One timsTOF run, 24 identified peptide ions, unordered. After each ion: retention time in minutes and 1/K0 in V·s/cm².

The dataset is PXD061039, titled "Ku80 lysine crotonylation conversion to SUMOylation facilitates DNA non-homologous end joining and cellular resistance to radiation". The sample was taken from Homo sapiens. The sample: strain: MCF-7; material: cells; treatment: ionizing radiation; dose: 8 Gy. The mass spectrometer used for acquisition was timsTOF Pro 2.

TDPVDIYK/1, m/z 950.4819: 18.9 min, 1/K0 1.113
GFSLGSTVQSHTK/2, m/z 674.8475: 15.0 min, 1/K0 1.022
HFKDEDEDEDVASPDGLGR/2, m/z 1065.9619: 16.0 min, 1/K0 1.162
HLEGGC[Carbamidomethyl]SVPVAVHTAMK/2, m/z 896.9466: 16.8 min, 1/K0 1.157
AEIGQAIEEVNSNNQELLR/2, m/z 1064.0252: 50.0 min, 1/K0 1.223
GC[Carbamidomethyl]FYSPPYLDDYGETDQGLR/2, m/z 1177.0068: 57.3 min, 1/K0 1.253
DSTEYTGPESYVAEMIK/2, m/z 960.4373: 67.2 min, 1/K0 1.125
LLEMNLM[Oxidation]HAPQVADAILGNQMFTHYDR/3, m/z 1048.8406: 75.0 min, 1/K0 1.269
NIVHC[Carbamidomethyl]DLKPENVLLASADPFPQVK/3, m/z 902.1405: 59.5 min, 1/K0 1.018
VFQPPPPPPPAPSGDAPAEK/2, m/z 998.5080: 29.8 min, 1/K0 1.181
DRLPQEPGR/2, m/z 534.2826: 6.3 min, 1/K0 0.838
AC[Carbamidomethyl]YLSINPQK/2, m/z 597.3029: 22.9 min, 1/K0 0.919
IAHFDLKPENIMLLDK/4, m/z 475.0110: 54.9 min, 1/K0 0.808
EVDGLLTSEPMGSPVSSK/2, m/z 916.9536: 45.1 min, 1/K0 1.129
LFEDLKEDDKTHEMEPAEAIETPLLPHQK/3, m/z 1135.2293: 50.7 min, 1/K0 1.099
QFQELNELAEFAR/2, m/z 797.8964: 62.3 min, 1/K0 1.058
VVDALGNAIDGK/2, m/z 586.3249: 26.7 min, 1/K0 0.942
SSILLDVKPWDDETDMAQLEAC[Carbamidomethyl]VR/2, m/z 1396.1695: 75.1 min, 1/K0 1.348
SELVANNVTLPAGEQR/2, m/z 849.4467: 32.0 min, 1/K0 1.074
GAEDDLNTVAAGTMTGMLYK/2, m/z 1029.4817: 62.2 min, 1/K0 1.191
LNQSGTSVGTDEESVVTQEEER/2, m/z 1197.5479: 27.3 min, 1/K0 1.239
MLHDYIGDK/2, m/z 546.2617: 11.2 min, 1/K0 0.894
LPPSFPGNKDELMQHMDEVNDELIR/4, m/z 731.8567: 58.0 min, 1/K0 0.942
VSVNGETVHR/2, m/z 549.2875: 5.8 min, 1/K0 0.895